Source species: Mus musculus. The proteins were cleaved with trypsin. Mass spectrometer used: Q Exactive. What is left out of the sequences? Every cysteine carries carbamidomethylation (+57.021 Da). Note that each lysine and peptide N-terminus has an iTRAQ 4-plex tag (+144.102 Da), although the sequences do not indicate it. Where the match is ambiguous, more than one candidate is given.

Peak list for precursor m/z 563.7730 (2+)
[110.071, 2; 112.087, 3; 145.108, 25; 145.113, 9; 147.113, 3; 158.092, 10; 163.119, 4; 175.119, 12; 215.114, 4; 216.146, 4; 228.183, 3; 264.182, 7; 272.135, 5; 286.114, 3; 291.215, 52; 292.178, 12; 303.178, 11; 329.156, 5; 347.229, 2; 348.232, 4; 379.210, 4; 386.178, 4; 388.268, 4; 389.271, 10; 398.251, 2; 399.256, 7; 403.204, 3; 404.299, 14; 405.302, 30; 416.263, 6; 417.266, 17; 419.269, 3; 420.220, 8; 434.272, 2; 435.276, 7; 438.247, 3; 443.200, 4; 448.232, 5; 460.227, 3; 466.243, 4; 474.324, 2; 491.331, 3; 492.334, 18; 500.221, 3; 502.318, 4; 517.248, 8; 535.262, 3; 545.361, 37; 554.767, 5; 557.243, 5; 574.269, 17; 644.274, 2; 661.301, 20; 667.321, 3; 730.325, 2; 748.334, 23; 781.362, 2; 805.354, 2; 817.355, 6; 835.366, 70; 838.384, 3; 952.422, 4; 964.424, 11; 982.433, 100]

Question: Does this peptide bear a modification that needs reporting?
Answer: None to report.

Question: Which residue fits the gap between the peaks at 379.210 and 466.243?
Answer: The gap is 87.033, which matches serine (S), residue mass 87.032.

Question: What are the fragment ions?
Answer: 112.087 imm R-NH3 | 145.108 intact tag | 158.092 y1-NH3 | 175.119 y1 | 215.114 y2-NH3 | 264.182 a1 | 272.135 y3-NH3 | 292.178 b1 | 329.156 y4-NH3 | 379.210 b2 | 386.178 y5-NH3 | 403.204 y5 | 438.247 a3 | 443.200 y6-NH3 | 448.232 b3-H2O | 460.227 y6 | 466.243 b3 | 500.221 y7-NH3 | 517.248 y7 | 535.262 b4-H2O | 554.767 p-H2O²⁺ | 557.243 y8-NH3 | 574.269 y8 | 644.274 y9-NH3 | 661.301 y9 | 667.321 b6 | 730.325 y10-H2O | 748.334 y10 | 781.362 b8 | 817.355 y11-H2O | 835.366 y11 | 838.384 b9 | 952.422 b11

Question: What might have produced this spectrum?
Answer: FSSSGGGGGGGR
Certainty: high

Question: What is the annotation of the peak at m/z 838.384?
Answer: The peak at m/z 838.384 is assigned to b9, which represents the first 9 residues (FSSSGGGGG), charge 1+.